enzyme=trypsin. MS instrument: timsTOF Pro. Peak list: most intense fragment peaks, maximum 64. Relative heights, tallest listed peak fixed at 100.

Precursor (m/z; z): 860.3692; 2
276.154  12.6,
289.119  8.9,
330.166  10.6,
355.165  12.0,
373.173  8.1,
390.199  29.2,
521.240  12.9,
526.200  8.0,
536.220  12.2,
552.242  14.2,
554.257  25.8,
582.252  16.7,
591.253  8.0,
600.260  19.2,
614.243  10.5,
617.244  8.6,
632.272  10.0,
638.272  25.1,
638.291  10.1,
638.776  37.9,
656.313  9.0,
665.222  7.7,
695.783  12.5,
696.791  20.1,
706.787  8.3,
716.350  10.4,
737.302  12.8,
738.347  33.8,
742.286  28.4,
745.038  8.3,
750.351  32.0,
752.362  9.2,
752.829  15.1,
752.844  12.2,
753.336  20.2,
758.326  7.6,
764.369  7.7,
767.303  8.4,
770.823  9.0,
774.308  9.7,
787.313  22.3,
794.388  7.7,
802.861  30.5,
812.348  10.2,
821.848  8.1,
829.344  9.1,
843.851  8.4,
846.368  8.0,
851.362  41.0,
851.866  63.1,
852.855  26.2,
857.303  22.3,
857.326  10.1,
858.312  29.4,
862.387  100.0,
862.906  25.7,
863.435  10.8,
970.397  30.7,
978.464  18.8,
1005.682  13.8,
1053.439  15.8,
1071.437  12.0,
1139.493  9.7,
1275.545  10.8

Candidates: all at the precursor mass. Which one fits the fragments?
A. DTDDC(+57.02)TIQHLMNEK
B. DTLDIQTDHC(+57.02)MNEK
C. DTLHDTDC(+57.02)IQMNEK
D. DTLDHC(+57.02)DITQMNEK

Answer: D
The b and y ions that match come to 6 for A, 10 for B, 11 for C and 19 for D.

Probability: 99%
Explained peaks:
- y2, 276.154
- y3, 390.199
- y4, 521.240
- y6, 750.351
- y7, 863.435
- y8, 978.464
- y10, 1275.545
- y10++, 638.272
- y11++, 695.783
- y13++, 802.861
- b3, 330.166
- b5, 582.252
- b6, 742.286
- b7, 857.303
- b8, 970.397
- b9, 1071.437
- b9++, 536.220
- b10++, 600.260
- b13++, 787.313
- y3-NH3, 373.173
- y5-NH3, 632.272
- b9-H2O, 1053.439
- b10-H2O++, 591.253
- a5, 554.257
- precursor-H2O++, 851.362
- precursor-NH3++, 851.866
- y10++ isotope, 638.776